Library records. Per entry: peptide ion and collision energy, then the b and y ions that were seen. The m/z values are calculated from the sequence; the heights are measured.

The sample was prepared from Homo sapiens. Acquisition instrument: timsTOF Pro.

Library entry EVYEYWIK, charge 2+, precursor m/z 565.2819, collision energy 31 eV
446.276 (29) y3
609.340 (100) y4
738.382 (34) y5
901.445 (52) y6
1000.514 (9) y7

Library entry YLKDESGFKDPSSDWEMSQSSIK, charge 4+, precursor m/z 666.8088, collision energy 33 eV
260.197 (35) y2
277.155 (57) b2
325.179 (48) y6^2
347.229 (68) y3
390.700 (35) y7^2
405.250 (5) b3
434.261 (53) y4
520.277 (28) b4
562.320 (52) y5
592.285 (43) b10^2
649.319 (33) b5
649.352 (98) y6
684.328 (46) b12^2
727.844 (13) b13^2
736.351 (5) b6
780.392 (100) y7
785.357 (70) b14^2
878.397 (38) b15^2
909.435 (78) y8
940.441 (15) b8
942.918 (59) b16^2
1008.454 (40) y18^2
1051.954 (40) b18^2
1068.536 (29) b9
1183.563 (25) b10

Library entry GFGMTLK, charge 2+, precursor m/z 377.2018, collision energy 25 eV
260.197 (100) y2
361.245 (42) y3
393.159 (71) b4
492.285 (73) y4
549.307 (80) y5
696.375 (52) y6

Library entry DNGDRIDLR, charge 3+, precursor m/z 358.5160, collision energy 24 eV
288.203 (81) y2
336.711 (100) y5^2
394.225 (83) y6^2
403.230 (61) y3
422.735 (91) y7^2
516.314 (63) y4
671.311 (52) b6

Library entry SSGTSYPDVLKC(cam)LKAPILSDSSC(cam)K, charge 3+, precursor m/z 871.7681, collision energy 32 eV
333.140 (48) b4
420.173 (27) b5
481.208 (30) y4
583.236 (100) b6
596.234 (42) y5
680.289 (33) b7
683.266 (40) y6
796.351 (65) y7
909.435 (6) y8
909.477 (43) b17^2
967.508 (30) y17^2
1016.034 (57) y18^2
1097.566 (51) y19^2
1141.082 (34) y20^2
1607.810 (31) b15

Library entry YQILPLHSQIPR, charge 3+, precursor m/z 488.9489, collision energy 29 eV
272.172 (31) y2
292.129 (49) b2
369.206 (100) y6^2
385.256 (19) y3
425.748 (43) y7^2
433.250 (30) b7^2
474.275 (34) y8^2
513.314 (39) y4
530.817 (40) y9^2
600.346 (73) y5
728.434 (28) b6
737.405 (63) y6
850.489 (18) y7
947.542 (33) y8

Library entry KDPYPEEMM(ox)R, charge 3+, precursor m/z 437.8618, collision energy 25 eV
244.129 (35) b2
341.182 (26) b3
356.144 (31) y5^2
404.670 (46) y6^2
430.195 (9) b7^2
453.195 (32) y3
504.245 (100) b4
582.237 (38) y4
601.298 (24) b5
711.280 (18) y5
730.341 (32) b6
808.333 (18) y6
859.383 (18) b7

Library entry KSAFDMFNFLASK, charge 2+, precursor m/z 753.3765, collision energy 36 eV
305.182 (56) y3
418.266 (21) y4
549.267 (24) b5
679.377 (84) y6
826.446 (100) y7
827.376 (60) b7
941.419 (68) b8
957.486 (74) y8
1072.513 (30) y9
1201.571 (38) b10
1377.651 (41) y12

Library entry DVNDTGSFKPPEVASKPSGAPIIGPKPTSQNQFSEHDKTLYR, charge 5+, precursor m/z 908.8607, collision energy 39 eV
545.220 (87) b5
602.242 (79) b6
680.409 (47) y5
729.349 (85) b14^2
836.342 (45) b8
932.495 (100) y7
975.969 (64) y16^2
1117.053 (83) y19^2
1148.569 (36) y9
1278.664 (90) y22^2
1287.585 (32) b12